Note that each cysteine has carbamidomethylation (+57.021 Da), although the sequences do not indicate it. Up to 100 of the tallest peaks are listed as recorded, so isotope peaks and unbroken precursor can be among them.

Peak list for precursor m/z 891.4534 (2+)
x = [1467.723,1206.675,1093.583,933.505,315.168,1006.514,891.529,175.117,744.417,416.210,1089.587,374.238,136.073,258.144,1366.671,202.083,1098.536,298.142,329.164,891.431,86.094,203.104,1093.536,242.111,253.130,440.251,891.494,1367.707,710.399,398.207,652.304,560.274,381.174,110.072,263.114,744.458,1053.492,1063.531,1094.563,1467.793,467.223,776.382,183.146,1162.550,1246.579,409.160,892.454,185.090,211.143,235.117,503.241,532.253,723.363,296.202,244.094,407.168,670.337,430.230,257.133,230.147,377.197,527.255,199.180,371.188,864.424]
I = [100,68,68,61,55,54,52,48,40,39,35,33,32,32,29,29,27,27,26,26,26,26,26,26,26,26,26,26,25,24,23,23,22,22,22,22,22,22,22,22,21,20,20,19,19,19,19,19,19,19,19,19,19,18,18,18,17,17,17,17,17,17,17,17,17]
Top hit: NSLTCISDFSLQQLR
Confidence: 90%
Lower-ranked matches: none close
Formula: C75H124N22O26S
Theoretical neutral mass: 1780.8778 Da
Error: +8.1 ppm
Share of listed intensity explained: 27%
Cleavages seen: 6 of 14
Protein: Transforming growth factor beta activator LRRC32 (LRRC32, Q14392)
Protein positions: 207-221
Marked peaks: y1 at 175.12; y8 at 1006.51; y9 at 1093.58; y11 at 1366.67; y12 at 1467.72; b2 at 202.08; b3 at 315.17; b4 at 416.21; b3-NH3 at 298.14; b4-H2O at 398.21; imm L/I at 86.09

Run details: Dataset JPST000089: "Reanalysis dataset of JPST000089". This sample is of Homo sapiens origin. Conditions of this sample: strain: TIG-120; material: dermal fibroblast cells. The proteins underwent trypsin digestion. Measured on TripleTOF 5600.